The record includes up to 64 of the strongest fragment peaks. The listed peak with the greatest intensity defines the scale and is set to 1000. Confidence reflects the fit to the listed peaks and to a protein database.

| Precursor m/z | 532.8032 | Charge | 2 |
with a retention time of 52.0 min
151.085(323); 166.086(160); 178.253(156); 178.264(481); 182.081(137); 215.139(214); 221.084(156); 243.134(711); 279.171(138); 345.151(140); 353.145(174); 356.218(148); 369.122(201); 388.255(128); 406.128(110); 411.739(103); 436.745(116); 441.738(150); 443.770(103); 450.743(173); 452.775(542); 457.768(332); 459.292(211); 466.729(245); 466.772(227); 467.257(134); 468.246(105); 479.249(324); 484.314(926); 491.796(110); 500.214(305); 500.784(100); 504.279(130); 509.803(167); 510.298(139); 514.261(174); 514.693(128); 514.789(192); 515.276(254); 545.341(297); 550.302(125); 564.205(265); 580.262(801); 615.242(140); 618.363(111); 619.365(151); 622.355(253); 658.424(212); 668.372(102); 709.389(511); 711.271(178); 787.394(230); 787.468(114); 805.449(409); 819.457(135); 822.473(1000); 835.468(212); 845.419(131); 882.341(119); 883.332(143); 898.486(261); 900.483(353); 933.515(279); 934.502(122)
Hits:
- IELSYAKQL (almost certain)
PTMs: none
Molecular formula: C49H81N11O15
Calculated mass: 1063.5914 Da
Error: +0.5 ppm
Explained intensity: 25%
Bond coverage: 7 of 8
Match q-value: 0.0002
Organism: Homo sapiens
Precursor neutral mass: 1063.592 Da
Fragment matches: 822.473 -> y7 | 243.134 -> b2 | 709.389 -> y6 | 805.449 -> b7 | 622.355 -> y5 | 215.139 -> a2 | 459.292 -> y4 | 356.218 -> b3 | 467.257 -> b8++ | 388.255 -> y3 | 411.739 -> y7++
Probably mixed in: GNYNDFGNY, charge 2, m/z 532.21; its peaks: 182.081 -> y1 | 353.145 -> y3 | 500.214 -> y4 | 564.205 -> b5 | 615.242 -> y5 | 711.271 -> b6 | 882.341 -> b8

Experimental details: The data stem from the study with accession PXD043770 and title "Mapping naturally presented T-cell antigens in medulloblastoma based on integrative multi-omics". Species of origin: Homo sapiens. Recorded for this sample: material: brain tumor tissue; clinical group: medulloblastoma; extract: HLA class I immunoprecipitation (W6/32). Keep in mind that nobody digested this sample with a protease before measuring it. Fragmentation by CID; spectra measured on Orbitrap Fusion Lumos.